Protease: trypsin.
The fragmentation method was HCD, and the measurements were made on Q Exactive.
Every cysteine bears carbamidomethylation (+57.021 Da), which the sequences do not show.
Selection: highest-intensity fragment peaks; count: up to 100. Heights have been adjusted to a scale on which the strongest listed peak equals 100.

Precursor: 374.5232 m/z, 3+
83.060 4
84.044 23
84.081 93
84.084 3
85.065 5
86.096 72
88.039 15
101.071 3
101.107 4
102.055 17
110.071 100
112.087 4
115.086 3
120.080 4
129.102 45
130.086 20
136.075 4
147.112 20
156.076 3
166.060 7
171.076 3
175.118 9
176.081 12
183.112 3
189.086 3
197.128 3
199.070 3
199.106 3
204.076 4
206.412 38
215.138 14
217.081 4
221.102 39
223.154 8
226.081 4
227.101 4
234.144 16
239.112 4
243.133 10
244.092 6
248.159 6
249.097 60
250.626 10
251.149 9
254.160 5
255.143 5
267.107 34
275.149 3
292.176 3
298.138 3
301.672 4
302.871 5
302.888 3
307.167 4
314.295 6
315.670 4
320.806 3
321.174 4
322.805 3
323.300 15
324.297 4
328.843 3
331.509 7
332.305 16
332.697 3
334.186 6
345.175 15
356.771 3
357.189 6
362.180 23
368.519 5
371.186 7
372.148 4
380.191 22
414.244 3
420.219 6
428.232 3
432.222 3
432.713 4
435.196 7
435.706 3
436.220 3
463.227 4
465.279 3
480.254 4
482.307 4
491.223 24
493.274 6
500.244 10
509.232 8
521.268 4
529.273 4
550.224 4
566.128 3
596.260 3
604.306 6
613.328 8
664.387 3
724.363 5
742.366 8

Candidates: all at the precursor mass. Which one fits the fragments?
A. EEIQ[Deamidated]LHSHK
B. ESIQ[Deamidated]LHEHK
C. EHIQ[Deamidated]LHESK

C
Ion types: b and y; matched: 1 for A, 2 for B and 11 for C.

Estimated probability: 0.99
Peak identities: 84.044 (imm. E-18); 84.081 (imm. K-17); 86.096 (imm. L/I); 101.107 (imm. K); 102.055 (a1); 110.071 (imm. H); 129.102 (y1-18); 130.086 (y1-17); 147.112 (y1); 189.086 (internal-ES-28); 199.070 (internal-ES-18); 215.138 (internal-IQ[Deamidated]-28); 217.081 (internal-ES); 223.154 (internal-HI-28); 234.144 (y2); 239.112 (a2); 243.133 (internal-IQ[Deamidated]); 249.097 (b2-18); 250.626 (y4(2+)); 251.149 (internal-HI); 267.107 (b2); 307.167 (y5(2+)); 331.509 (y8(3+)); 345.175 (y3-18); 362.180 (b3-18); 368.519 (p-18(3+)); 371.186 (b6-18(2+)); 380.191 (b3); 428.232 (y7(2+)); 435.706 (b7-18(2+)); 491.223 (b4-18); 493.274 (internal-HIQ[Deamidated]L); 500.244 (y4); 509.232 (b4); 604.306 (b5-18); 613.328 (y5); 724.363 (y6-18); 742.366 (y6)